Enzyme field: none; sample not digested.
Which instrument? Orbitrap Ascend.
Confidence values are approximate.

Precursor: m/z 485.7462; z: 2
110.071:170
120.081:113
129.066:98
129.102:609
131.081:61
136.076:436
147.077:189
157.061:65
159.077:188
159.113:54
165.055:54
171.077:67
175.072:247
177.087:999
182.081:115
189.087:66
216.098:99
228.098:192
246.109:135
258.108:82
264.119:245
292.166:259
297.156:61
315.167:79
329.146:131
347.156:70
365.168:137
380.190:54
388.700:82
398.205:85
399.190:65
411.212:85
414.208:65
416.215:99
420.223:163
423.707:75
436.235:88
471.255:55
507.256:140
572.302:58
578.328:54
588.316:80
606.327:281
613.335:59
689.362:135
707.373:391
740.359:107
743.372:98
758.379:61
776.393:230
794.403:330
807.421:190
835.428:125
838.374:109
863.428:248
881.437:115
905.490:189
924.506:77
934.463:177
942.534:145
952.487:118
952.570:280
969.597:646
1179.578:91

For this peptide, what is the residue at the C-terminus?
A, alanine.

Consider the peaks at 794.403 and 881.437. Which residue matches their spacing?
The step is 87.034; serine (S) has residue mass 87.032 and matches it.

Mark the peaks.
177.087 -> y2, 136.076 -> imm. Y, 707.373 -> b6, 794.403 -> b7, 606.327 -> b5, 292.166 -> b2, 863.428 -> b8-H2O, 175.072 -> int SS, 264.119 -> y3, 776.393 -> b7-H2O, 807.421 -> y8, 147.077 -> int SS-CO, 159.077 -> y2-H2O, 420.223 -> b3, 507.256 -> b4, 365.168 -> y4, 246.109 -> y3-H2O, 689.362 -> b6-H2O, 881.437 -> b8, 216.098 -> int QS, 416.215 -> int QSVT, 388.700 -> b7-H2O++, 588.316 -> b5-H2O, 315.167 -> int QSV, 347.156 -> y4-H2O, 171.077 -> int TS-H2O, 189.087 -> int TS, 157.061 -> int SS-H2O, 297.156 -> int QSV-H2O, 578.328 -> a5

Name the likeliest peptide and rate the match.
  YKQSVTSSA | 99%

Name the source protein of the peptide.
Nck-associated protein 1 (NCKAP1, Q9Y2A7), residues 1120 to 1128.